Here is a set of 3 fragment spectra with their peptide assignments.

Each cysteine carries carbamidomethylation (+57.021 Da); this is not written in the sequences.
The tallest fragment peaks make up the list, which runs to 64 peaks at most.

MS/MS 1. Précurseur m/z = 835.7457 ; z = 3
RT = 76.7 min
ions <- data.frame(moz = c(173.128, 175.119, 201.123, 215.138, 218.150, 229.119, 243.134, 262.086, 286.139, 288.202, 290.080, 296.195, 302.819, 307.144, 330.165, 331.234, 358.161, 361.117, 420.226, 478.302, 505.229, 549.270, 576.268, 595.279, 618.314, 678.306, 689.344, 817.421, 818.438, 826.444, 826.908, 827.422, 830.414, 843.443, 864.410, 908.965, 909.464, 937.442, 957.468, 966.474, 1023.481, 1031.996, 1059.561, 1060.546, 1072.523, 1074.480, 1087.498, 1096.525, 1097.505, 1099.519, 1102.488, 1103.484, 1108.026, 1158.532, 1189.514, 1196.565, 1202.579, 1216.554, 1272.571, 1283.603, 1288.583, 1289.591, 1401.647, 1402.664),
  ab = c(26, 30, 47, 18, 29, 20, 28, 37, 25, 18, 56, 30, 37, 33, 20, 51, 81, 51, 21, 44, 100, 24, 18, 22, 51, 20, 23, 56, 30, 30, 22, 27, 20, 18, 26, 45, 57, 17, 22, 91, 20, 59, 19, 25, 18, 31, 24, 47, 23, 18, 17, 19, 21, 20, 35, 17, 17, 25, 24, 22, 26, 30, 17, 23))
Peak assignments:
mz,ion
173.128,a(2)
175.119,y(1)
201.123,b(2)
296.195,b(3)-H2O
330.165,int SIE
358.161,int LED
420.226,int KQY
549.270,int KQYE
595.279,y(4)
818.438,y(6)-H2O
908.965,y(15)^2
909.464,y(15)^2 13C
957.468,y(16)-H2O^2
966.474,y(16)^2
1023.481,y(17)-NH3^2
1031.996,y(17)^2
1060.546,y(8)
1087.498,y(18)-H2O^2
1096.525,y(18)^2
1196.565,y(20)^2
Putative peptide: ISIEMN[Deamidated]GTLEDQLSHLKQYER
Confidence: 0.85
Competing matches: none
Share of listed intensity explained: 37%
Bonds covered: 9 of 20
Taxon: Mus musculus
Neutral mass: 2504.215 Da

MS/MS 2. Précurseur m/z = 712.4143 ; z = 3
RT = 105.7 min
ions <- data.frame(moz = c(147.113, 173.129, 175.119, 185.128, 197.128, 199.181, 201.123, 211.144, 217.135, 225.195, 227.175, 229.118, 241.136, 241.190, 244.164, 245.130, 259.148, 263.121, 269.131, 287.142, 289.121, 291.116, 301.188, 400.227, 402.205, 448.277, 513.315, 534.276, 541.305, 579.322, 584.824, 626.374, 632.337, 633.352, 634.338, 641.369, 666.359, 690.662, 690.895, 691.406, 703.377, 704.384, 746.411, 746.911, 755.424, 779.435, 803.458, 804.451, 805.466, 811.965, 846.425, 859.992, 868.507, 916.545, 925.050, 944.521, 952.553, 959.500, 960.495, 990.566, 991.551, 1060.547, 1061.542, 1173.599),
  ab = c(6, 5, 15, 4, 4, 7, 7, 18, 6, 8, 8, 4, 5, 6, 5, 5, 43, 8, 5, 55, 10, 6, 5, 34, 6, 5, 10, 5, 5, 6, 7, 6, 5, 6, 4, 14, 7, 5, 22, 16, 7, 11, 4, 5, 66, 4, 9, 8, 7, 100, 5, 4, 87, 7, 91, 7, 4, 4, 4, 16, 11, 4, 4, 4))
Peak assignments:
mz,ion
173.129,int IS-CO
175.119,y(1)
199.181,int LL-CO
201.123,int IS
211.144,int LP
217.135,int ML-CO
227.175,int LL
229.118,int EV
245.130,int ML
259.148,a(2)
269.131,b(2)-H2O
287.142,b(2)
400.227,b(3)
448.277,y(7)^2
513.315,b(4)
541.305,y(9)^2
584.824,y(10)^2
641.369,y(11)^2
690.895,y(12)^2
746.411,y(13)-H2O^2
746.911,y(13)-NH3^2
803.458,y(14)-NH3^2
811.965,y(14)^2
859.992,y(15)-NH3^2
868.507,y(15)^2
916.545,b(16)^2
925.050,y(16)^2
990.566,y(17)^2
Putative peptide: [Acetyl]-LMLLLEVISGERLPKPER
Confidence: 0.85
Competing matches: none
Share of listed intensity explained: 68%
Bonds covered: 11 of 17
Taxon: Mus musculus
Neutral mass: 2134.221 Da

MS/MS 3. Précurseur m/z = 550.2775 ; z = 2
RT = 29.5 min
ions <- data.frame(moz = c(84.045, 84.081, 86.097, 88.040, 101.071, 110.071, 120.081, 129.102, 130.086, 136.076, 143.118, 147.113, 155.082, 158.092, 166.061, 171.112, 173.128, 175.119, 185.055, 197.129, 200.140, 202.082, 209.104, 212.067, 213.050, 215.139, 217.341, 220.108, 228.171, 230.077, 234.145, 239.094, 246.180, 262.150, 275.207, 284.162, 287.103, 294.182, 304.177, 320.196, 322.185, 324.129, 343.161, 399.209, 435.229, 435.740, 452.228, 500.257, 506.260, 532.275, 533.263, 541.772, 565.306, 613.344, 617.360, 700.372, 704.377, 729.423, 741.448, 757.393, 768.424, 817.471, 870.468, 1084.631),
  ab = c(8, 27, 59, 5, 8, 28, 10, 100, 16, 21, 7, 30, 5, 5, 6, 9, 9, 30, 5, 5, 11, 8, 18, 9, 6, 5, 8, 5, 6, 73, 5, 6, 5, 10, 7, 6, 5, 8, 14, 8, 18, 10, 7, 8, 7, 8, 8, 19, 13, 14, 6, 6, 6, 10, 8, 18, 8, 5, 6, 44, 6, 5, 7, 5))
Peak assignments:
mz,ion
86.097,immonium L/I
88.040,a(1)
110.071,immonium H
143.118,int LG-CO
158.092,y(1)-NH3
171.112,int LG
175.119,y(1)
197.129,int LT-H2O
202.082,a(2)
212.067,b(2)-H2O
213.050,b(2)-NH3
215.139,int LT
230.077,b(2)
262.150,y(2)
343.161,b(3)
399.209,y(3)
435.740,y(8)^2
500.257,y(4)
613.344,y(5)
700.372,y(6)
757.393,y(7)
Putative peptide: DNLGSLTHSR
Confidence: 0.99
Competing matches: none
Share of listed intensity explained: 43%
Bonds covered: 8 of 9
Taxon: Mus musculus
Neutral mass: 1098.540 Da

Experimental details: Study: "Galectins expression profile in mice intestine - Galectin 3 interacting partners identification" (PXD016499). Material from Mus musculus was analysed. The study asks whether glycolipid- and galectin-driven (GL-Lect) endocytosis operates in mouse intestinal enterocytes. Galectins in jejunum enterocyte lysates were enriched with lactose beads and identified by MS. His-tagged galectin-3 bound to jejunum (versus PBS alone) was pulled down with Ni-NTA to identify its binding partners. Sample details: strain: C57BL/6; material: jejunum enterocytes. The enzyme used for digestion was trypsin. Note that fragmentation was by HCD.